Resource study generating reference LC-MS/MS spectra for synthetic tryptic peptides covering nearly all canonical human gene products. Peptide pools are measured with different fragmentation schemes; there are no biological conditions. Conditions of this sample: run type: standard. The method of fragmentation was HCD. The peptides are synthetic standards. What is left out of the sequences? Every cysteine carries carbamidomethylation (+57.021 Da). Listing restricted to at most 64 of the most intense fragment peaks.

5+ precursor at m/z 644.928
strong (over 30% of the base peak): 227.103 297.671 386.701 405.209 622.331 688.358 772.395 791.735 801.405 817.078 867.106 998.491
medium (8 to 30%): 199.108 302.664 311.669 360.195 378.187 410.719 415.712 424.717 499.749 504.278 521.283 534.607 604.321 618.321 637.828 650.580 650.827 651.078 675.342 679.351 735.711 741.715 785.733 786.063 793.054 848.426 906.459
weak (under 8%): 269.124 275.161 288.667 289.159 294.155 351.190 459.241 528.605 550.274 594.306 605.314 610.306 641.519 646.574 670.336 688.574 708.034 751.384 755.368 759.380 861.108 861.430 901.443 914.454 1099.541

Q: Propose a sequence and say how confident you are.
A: GVHNLTPEPGNVTERGVHNLTPEPGNVTER
Probability correct: 99%

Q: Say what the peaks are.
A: 199.108: int TP | 227.103: int PE | 269.124: int PGN | 294.155: b3 | 302.664: b6-H2O++ | 311.669: b6++ | 351.190: b7-H2O++ | 360.195: b7++ | 378.187: y7-NH3++ | 386.701: y7++ | 405.209: y3 | 415.712: b8-H2O++ | 424.717: b8++ | 499.749: y9++ | 504.278: y4 | 521.283: b5 | 534.607: b15+++ | 550.274: y10++ | 604.321: b6-H2O | 618.321: y5 | 622.331: b6 | 641.519: precursor-NH3^5 | 670.336: b19+++ | 675.342: y6 | 708.034: b20+++ | 741.715: b21+++ | 755.368: y7-NH3 | 759.380: y21+++ | 772.395: y7 | 791.735: y22+++ | 801.405: b15++ | 817.078: b23+++ | 848.426: b8 | 867.106: y24+++ | 901.443: y8 | 906.459: b26+++ | 998.491: y9 | 1099.541: y10

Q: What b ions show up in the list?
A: b3, b5, b6, b7, b8, b15, b19, b20, b21, b23 and b26.